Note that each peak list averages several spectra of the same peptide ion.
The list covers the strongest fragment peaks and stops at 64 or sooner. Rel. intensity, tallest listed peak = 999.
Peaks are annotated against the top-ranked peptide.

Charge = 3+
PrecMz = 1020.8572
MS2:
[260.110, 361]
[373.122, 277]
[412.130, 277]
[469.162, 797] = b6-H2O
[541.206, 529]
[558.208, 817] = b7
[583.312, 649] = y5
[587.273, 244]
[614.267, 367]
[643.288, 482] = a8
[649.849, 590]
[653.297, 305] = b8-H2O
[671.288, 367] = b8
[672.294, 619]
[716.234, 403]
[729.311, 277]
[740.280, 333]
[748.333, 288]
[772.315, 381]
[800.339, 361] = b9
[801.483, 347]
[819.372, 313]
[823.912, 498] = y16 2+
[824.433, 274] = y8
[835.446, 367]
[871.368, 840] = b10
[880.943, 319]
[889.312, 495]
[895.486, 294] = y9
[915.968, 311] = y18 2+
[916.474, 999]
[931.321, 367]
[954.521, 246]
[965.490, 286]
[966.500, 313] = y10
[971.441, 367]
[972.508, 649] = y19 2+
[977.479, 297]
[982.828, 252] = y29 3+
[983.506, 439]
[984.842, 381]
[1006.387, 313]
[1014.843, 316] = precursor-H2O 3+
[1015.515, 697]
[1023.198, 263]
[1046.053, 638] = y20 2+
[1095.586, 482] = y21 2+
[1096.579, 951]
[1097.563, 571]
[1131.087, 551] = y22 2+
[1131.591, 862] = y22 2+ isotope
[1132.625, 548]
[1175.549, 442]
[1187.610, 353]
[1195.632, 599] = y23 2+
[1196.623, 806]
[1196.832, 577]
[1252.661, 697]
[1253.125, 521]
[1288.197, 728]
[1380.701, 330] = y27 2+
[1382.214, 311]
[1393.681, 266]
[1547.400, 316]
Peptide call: GGGEGEALEAVFLALQC[Carbamidomethyl]AAHLAAAAVVAHEK
P(correct): 90%
Chemical formula: C134H214N38O42S
Bonds covered: 14 of 30

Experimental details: Organism(s): Zea mays. Fragmentation technique: CID.